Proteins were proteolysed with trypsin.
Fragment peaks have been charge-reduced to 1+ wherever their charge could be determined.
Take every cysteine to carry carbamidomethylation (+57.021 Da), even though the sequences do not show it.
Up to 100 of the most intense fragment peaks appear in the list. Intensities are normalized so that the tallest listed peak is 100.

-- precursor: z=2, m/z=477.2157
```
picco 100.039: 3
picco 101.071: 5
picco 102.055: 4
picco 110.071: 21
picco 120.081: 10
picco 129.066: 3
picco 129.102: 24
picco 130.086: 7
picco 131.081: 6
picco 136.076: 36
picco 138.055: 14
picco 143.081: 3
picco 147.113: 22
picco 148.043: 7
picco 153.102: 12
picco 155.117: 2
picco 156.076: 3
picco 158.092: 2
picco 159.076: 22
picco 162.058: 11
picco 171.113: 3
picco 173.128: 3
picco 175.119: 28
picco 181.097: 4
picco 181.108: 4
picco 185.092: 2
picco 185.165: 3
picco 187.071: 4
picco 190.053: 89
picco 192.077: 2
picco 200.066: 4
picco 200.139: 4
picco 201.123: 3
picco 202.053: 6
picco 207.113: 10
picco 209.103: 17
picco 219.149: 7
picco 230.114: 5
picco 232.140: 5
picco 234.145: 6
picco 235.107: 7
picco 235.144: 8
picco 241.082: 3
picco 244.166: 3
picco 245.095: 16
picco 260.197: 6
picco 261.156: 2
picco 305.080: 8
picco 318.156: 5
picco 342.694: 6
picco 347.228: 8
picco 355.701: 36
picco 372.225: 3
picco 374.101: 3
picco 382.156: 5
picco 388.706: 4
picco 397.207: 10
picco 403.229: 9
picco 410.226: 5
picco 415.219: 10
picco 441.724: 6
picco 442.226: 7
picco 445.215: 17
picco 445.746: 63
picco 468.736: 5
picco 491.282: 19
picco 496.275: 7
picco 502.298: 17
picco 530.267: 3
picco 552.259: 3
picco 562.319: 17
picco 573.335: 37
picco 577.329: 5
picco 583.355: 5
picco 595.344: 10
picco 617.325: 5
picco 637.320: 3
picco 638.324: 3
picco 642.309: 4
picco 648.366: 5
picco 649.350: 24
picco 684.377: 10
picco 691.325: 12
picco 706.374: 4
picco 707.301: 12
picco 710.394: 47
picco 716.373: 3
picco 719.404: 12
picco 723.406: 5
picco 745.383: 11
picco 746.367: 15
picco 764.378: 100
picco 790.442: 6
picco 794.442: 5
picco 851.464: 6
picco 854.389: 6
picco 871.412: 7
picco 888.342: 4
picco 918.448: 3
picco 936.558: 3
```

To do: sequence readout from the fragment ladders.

Precursor neutral mass is 952.417 Da (m/z 477.2157, charge state 2+).

Series: y; read from: C-terminus; start: water plus a proton (19.018):
y1 147.113: +128.095 = K
y2 260.197: +113.084 = L/I
y3 347.228: +87.031 = S
y5 491.282: +144.054 = maybe G + S; order not shown
y6 562.319: +71.037 = A
y7 649.350: +87.031 = S
y8 764.378: +115.028 = D
Beyond the last y ion, up to the whole peptide (MH+): 189.05 = M(+15.99) with the terminal +42.01

b series, N-terminal residue first, counted from a proton (1.007):
b1 190.053: +189.046 = M(+15.99) with the terminal +42.01
b2 305.080: +115.027 = D

These steps get as far as (ac)-M(ox)DSA(144.054 Da)SLK, leaving the gaps open. Mass does not tell L from I, so L stands for either.

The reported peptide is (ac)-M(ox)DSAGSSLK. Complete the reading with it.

GS weighs 144.053, for the gap of 144.054.
Total: 952.417 Da calculated, 952.417 Da from the precursor.

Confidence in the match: 99%
Fragment assignments: 129.102: y1-H2O, 130.086: y1-NH3, 147.113: y1, 162.058: a1, 190.053: b1, 241.082: b2-CH4SO, 260.197: y2, 305.080: b2, 347.228: y3, 374.101: b3-H2O, 445.215: precursor-CH4SO²⁺, 491.282: y5, 562.319: y6, 649.350: y7, 746.367: y8-H2O, 764.378: y8